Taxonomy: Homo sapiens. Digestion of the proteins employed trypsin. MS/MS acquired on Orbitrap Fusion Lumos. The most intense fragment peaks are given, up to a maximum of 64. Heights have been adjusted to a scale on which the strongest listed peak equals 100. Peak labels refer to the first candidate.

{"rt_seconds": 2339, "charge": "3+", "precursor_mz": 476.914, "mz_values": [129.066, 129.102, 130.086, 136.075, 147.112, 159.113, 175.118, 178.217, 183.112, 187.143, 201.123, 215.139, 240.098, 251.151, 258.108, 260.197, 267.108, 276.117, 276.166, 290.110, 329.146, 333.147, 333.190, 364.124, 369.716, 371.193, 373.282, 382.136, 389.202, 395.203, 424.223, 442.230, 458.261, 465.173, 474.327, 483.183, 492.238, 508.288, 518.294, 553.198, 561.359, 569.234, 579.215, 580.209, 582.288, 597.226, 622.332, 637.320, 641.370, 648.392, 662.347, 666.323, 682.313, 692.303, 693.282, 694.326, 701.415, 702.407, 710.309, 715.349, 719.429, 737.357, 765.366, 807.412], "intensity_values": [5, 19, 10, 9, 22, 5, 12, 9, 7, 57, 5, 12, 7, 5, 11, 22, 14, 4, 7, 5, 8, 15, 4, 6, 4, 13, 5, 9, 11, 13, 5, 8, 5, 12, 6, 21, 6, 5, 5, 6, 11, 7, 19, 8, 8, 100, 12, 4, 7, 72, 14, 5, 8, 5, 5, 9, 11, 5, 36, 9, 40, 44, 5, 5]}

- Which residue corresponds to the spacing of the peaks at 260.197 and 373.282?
  Delta = 113.085; match: leucine or isoleucine (L/I) (residue mass 113.084).

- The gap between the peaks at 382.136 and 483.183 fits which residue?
  With a residue mass of 101.048, threonine (T) matches the gap of 101.047.

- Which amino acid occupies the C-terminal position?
  Lysine, written K.

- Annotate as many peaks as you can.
  y_1 +K 147.112
y_2 +I 260.197
y_3 +I 373.282
y_3(2+) 187.143
y_4 +T 474.327
y_5 +S 561.359
y_6 +S 648.392
y_7 +A 719.429
b_2 +HE 267.108
b_3 +D 382.136
b_4 +T 483.183
b_5 +N 597.226
b_6 +L 710.309
y_1-H2O 129.102
y_1-NH3 130.086
y_7-H2O 701.415
y_7-NH3 702.407
b_3-H2O 364.124
b_4-H2O 465.173
b_5-H2O 579.215
b_5-H2O(2+) 290.110
b_6-H2O 692.303
b_6-NH3 693.282
a_5 569.234
a_6 682.313
internal SST-H2O 258.108
internal SST 276.117
internal SSTI 389.202

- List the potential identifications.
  {"HEDTNLASSTIIK": 0.99}
Looks chimeric with: TLDNLGYR [z=2] - y_1 175.118, b_2 215.139, y_3 395.203, y_4 508.288, y_5 622.332, y_6 737.357